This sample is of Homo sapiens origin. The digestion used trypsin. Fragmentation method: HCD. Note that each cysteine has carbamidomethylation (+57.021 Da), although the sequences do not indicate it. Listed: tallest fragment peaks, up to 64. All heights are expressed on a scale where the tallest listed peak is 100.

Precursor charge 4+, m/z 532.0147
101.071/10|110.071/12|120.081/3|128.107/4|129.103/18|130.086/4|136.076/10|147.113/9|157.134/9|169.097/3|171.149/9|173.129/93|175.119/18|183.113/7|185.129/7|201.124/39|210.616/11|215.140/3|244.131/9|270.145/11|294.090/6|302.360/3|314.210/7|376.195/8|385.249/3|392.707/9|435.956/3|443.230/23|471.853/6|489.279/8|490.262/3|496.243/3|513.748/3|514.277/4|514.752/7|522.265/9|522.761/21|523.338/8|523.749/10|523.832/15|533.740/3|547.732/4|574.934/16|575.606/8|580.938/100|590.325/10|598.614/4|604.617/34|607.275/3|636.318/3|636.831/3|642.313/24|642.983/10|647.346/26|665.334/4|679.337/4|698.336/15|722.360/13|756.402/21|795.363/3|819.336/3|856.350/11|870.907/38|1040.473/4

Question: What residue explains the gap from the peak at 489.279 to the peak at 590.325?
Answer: The residue matching the gap of 101.046 is threonine (T), residue mass 101.048.

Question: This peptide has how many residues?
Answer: It has 21 residues.

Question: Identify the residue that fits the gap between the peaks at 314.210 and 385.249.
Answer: The step is 71.039; alanine (A) has residue mass 71.037 and matches it.

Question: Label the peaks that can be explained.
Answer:
  580.938 y17+++
  173.129 a2
  201.124 b2
  870.907 y17++
  604.617 y18+++
  647.346 y7
  642.313 y19+++
  443.230 y9++
  175.119 y1
  110.071 Imm-H
  590.325 y6
  392.707 y8++
  157.134 internal LA-CO
  489.279 y5
  376.195 y4
  185.129 internal LA
  314.210 b3
  183.113 b2-H2O
  679.337 y13++
  169.097 internal AP
  215.140 internal TL
  385.249 b4

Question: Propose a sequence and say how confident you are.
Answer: TVLAPGNDRNSDTHGTLGSGR 99%

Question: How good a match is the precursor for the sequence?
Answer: The m/z calculates to 532.0150, so the error is -0.5 ppm.

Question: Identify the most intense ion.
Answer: m/z 580.938 is identified as y17+++, representing the last 17 residues (PGNDRNSDTHGTLGSGR), charge 3+.

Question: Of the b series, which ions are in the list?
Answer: b2, b3 and b4.

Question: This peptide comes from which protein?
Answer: MAP/microtubule affinity-regulating kinase 4 (MARK4, Q96L34), residues 5 to 25.